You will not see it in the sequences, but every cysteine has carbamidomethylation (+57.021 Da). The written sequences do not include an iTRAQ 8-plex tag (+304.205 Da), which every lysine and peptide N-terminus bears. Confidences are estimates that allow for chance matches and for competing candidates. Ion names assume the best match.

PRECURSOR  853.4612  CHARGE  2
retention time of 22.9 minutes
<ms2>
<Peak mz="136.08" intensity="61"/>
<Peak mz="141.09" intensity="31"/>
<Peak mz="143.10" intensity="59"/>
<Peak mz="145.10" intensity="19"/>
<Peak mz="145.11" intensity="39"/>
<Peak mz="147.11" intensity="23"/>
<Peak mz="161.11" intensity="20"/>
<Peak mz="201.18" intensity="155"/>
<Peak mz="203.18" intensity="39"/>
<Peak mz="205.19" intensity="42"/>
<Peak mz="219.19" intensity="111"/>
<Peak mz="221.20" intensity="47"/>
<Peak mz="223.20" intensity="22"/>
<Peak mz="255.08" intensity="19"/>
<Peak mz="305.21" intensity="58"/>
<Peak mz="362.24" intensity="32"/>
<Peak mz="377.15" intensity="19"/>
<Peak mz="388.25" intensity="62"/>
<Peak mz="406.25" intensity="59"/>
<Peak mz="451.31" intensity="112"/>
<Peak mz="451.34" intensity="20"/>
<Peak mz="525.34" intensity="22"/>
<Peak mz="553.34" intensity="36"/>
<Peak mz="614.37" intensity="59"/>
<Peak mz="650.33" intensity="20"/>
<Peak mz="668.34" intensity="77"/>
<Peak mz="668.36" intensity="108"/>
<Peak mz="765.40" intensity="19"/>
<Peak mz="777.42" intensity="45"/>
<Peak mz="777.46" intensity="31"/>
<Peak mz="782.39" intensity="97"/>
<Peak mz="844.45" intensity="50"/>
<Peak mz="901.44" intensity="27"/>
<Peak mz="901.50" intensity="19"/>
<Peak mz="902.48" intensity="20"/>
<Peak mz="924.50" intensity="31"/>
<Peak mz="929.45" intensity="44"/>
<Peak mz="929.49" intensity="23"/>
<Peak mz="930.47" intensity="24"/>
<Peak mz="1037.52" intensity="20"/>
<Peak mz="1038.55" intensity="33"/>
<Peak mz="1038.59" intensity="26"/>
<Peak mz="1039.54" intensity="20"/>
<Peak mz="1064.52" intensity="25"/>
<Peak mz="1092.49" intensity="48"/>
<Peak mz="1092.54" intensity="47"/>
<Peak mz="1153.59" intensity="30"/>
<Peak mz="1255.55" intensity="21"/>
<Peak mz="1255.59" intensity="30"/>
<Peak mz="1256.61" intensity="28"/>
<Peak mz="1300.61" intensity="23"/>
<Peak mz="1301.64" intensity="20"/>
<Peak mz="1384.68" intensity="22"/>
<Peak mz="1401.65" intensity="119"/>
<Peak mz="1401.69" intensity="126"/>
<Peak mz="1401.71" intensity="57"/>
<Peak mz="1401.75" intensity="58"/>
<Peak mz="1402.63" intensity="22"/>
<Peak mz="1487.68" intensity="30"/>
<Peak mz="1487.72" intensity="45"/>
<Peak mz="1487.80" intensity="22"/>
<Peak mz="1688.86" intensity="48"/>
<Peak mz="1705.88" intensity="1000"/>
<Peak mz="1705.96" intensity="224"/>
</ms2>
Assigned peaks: 668.36 -> b3; 782.39 -> b4; 136.08 -> Y immonium; 614.37 -> y2; 305.21 -> whole tag; 844.45 -> precursor-H2O++; 1092.54 -> b6; 929.45 -> b5; 553.34 -> b2; 1038.55 -> y5; 924.50 -> y4; 1153.59 -> y6; 1255.59 -> b7; 525.34 -> a2
ID: TFDNFYYK
Posterior probability: 99%
Modified residues: only the fixed ones
Error: +6.2 ppm
Explained intensity: 18%
Backbone bonds with an ion: 6 of 7
Measured neutral mass: 1704.908 Da
Order not shown by the fragments: T1-F2

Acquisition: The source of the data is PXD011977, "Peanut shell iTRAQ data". Sample: Arachis hypogaea. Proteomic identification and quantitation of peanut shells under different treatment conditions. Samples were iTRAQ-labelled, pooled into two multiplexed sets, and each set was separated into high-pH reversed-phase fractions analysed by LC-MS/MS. Experimental condition: run type: fraction series; material: shell; extract: high-pH reversed-phase peptide fraction; itraq channels: mixed treatment conditions. Cleaved with trypsin. The instrument was TripleTOF 5600.